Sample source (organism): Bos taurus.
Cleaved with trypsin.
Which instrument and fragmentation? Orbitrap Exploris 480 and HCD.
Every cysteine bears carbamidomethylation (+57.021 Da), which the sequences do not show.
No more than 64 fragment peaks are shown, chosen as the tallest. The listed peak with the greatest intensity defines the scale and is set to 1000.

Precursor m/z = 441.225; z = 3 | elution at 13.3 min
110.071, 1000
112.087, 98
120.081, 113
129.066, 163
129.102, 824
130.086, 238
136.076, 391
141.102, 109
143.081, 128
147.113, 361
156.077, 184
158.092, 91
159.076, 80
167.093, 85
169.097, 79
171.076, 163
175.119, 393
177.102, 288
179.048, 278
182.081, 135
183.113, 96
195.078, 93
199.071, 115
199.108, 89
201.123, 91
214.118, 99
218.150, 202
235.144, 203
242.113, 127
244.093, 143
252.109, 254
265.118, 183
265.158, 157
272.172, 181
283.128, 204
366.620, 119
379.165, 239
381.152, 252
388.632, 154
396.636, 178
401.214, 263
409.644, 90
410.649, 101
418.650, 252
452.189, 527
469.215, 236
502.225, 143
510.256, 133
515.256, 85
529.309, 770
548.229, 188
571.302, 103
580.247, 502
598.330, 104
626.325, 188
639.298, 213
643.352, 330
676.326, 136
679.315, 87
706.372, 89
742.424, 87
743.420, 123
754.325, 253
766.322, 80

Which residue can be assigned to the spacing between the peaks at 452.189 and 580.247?
gap=128.058; residue=glutamine (Q); residue mass=128.059

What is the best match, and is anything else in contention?
HNEAQVNPERK (confidence 0.99)

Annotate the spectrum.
[(110.071, "imm(H)"), (112.087, "imm(R-NH3)"), (129.102, "y1-H2O"), (130.086, "y1-NH3"), (147.113, "y1"), (252.109, "b2"), (265.158, "y4++"), (381.152, "b3"), (452.189, "b4"), (529.309, "y4"), (580.247, "b5"), (626.325, "y5-NH3"), (643.352, "y5"), (679.315, "b6"), (742.424, "y6")]

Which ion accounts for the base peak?
m/z 110.071 is assigned as imm(H), that is, the immonium ion of histidine.

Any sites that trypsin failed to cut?
1, on the C-terminal side of R10.

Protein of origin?
T-complex protein 1 subunit alpha (TCP1, Q32L40), residues 471 to 481.

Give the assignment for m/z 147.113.
The peak at m/z 147.113 comes from y1, that is, the last residue (K), charge 1+.